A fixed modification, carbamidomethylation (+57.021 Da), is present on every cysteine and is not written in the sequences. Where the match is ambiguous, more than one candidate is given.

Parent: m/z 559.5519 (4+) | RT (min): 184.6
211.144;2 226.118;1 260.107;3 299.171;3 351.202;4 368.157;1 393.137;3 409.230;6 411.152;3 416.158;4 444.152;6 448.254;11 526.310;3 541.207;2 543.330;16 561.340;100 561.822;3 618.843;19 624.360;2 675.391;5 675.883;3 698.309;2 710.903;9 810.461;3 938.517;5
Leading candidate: NGTDGGLTVAINALQSVSKPHR
Certainty: very likely, 90%
Molecular formula: C94H159N31O32 | Error: +0.8 ppm | Intensity explained: 28% | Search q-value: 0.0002 | From protein: Phospho-2-dehydro-3-deoxyheptonate aldolase (aroF-I, Q88KG6) | Species: Pseudomonas putida | Precursor neutral mass: 2234.178 Da | Residues the ladder does not order: N1-V9, S16-V17, S18-K19, P20-R22
Matched peaks: 299.171 -> int AIN; 351.202 -> y9³⁺; 409.230 -> y3; 526.310 -> y9²⁺; 561.822 -> y10²⁺; 618.843 -> y11²⁺; 624.360 -> y5; 675.391 -> y12²⁺; 698.309 -> b8-H2O; 710.903 -> y13²⁺; 810.461 -> y7; 938.517 -> y8

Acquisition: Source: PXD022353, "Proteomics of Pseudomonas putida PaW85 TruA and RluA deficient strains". Organism(s): Pseudomonas putida KT2440. The sample: strain: PaW85 (KT2440 isogenic); material: whole cells; genotype: rluA deletion; medium: M9 glucose + casamino acids; time: mid-log phase. Cleaved with trypsin. Measurements were performed with LTQ Orbitrap XL as the instrument.